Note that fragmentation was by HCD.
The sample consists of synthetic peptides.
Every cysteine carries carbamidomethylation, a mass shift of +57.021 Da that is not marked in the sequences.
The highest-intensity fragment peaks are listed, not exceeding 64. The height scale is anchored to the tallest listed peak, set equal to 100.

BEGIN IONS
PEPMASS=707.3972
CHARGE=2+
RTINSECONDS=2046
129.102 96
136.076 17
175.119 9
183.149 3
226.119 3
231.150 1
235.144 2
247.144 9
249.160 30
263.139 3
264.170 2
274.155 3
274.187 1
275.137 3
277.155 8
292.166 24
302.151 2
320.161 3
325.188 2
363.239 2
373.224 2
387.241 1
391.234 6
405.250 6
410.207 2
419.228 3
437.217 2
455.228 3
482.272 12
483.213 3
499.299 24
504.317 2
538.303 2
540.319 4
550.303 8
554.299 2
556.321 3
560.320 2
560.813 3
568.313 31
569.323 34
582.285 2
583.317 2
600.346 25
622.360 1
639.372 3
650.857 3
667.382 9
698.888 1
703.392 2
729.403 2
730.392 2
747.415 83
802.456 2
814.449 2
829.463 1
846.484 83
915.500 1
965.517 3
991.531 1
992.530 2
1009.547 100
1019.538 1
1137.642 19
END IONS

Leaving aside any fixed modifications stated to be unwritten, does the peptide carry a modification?
No.

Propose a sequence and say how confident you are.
{"LYKYVFTPQVR": "99%"}

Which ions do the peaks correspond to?
Imm-Y at 136.076 | y_1 at 175.119 | internal-PQ at 226.119 | internal-YV-CO at 235.144 | internal-VF at 247.144 | a_2 at 249.160 | internal-YV at 263.139 | y_2 at 274.187 | b_2 at 277.155 | y_5-NH3²⁺ at 292.166 | b_5-H2O²⁺ at 325.188 | b_3-H2O at 387.241 | internal-KYV at 391.234 | b_3 at 405.250 | internal-YVF at 410.207 | internal-YKY at 455.228 | y_4-NH3 at 482.272 | y_4 at 499.299 | internal-KYVF at 538.303 | a_4 at 540.319 | b_4-H2O at 550.303 | internal-YKYV at 554.299 | y_9-H2O²⁺ at 560.320 | y_9-NH3²⁺ at 560.813 | b_4 at 568.313 | y_9²⁺ at 569.323 | y_5-NH3 at 583.317 | y_5 at 600.346 | y_10²⁺ at 650.857 | b_5 at 667.382 | parent-NH3²⁺ at 698.888 | y_6-H2O at 729.403 | y_6-NH3 at 730.392 | y_6 at 747.415 | b_6 at 814.449 | y_7-NH3 at 829.463 | y_7 at 846.484 | b_7 at 915.500 | y_8-H2O at 991.531 | y_8 at 1009.547 | y_9 at 1137.642

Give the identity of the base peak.
The peak at m/z 1009.547 comes from y_8, that is, the last 8 residues (YVFTPQVR), charge 1+.

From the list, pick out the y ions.
y1, y2, y4, y5, y6, y7, y8, y9 and y10.

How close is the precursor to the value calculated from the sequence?
The expected m/z is 707.3981, making the error -1.3 ppm.

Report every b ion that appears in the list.
b2, b3, b4, b5, b6 and b7.